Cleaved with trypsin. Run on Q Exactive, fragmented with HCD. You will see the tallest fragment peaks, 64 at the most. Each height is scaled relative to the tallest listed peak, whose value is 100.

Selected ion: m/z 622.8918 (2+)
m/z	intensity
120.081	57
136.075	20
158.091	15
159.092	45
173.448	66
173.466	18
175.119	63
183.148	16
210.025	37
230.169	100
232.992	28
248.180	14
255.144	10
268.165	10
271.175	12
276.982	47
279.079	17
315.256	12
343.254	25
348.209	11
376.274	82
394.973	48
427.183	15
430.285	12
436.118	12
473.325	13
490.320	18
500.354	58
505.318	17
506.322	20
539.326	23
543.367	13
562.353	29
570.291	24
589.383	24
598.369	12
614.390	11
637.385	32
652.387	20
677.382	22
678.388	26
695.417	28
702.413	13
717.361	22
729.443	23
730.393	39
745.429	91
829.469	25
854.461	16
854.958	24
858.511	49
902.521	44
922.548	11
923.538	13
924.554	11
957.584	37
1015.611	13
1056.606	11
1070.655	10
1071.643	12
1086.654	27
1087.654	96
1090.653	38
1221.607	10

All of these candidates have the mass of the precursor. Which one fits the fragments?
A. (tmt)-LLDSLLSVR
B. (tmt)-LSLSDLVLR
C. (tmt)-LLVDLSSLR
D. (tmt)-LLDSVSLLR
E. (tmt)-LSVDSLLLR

Candidate B. How many b and y ions match? 4 for A, 11 for B, 5 for C, 5 for D and 6 for E.

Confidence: 99%
Ions assigned: {"175.119": "y1", "500.354": "y4", "702.413": "y6", "902.521": "y8", "343.254": "b1", "430.285": "b2", "543.367": "b3", "745.429": "b5", "858.511": "b6", "957.584": "b7", "1070.655": "b8", "158.091": "y1-NH3", "271.175": "y2-NH3", "315.256": "a1", "230.169": "cleaved tag"}